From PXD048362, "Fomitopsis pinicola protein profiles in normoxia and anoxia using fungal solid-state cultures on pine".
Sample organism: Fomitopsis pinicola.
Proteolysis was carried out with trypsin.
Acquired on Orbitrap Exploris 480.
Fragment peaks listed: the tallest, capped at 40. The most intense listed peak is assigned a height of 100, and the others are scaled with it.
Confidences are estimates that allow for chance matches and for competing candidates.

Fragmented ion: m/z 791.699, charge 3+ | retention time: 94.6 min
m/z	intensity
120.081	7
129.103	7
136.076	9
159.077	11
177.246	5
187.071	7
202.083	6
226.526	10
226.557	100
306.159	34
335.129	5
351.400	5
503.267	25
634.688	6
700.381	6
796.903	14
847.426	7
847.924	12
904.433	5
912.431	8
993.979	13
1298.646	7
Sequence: DASNYETPEVFDPLRFADMR 90%
Mods: none
Molecular formula: C104H153N27O35S
Bond coverage: 5 of 19
Protein match: Cytochrome P450 (FOMPIDRAFT_132141, S8F2E8)
Precursor neutral mass: 2372.075 Da
Residues the ladder does not order: D1-A2, S3-E6, P8-D12, P13-D18, M19-R20
Peak assignments: 120.081 immonium F, 136.076 immonium Y, 159.077 a2, 187.071 b2, 306.159 y2, 503.267 y8++, 700.381 int(PLRFAD), 796.903 y13++, 847.426 y14++, 847.924 y14++ M+1